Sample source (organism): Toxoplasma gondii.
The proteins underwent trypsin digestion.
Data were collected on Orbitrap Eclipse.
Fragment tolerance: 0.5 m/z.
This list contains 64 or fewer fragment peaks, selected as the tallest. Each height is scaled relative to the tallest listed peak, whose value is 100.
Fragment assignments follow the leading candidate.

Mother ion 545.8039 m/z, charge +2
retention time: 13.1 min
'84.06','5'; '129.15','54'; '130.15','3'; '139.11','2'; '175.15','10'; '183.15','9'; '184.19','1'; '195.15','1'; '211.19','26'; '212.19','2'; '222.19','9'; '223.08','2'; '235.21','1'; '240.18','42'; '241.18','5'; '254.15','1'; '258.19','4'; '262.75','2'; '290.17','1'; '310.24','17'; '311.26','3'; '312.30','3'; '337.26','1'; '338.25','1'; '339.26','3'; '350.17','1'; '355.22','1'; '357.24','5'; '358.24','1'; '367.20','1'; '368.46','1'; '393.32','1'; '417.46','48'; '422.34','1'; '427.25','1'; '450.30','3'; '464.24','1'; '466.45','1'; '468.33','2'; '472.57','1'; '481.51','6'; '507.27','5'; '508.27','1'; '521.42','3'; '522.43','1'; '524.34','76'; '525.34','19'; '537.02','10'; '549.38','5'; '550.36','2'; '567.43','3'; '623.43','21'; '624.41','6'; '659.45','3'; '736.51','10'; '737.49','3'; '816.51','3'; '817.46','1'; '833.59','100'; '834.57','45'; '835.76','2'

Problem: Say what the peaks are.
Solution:
833.59	y7
524.34	y4
417.46	y7(2+)
834.57	y7 M+1
240.18	b2-18
623.43	y5
525.34	y4 M+1
537.02	parent-18(2+)
175.15	y1
736.51	y6
481.51	y8(2+)
624.41	y5 M+1
507.27	y4-17
549.38	b5-18
258.19	b2
737.49	y6 M+1
567.43	b5
816.51	y7-17
450.30	b4-18
817.46	y7-17 M+1
508.27	y4-17 M+1

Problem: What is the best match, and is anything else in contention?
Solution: EKPLVPHDR [99%]

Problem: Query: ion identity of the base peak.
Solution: You are looking at y7 at m/z 833.59, which corresponds to the last 7 residues (PLVPHDR), charge 1+.

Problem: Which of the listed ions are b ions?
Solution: b2 and b5.

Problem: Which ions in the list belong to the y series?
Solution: y1, y4, y5, y6, y7 and y8.

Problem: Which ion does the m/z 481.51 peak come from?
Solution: The identity of the m/z 481.51 peak is y8(2+): the last 8 residues (KPLVPHDR), charge 2+.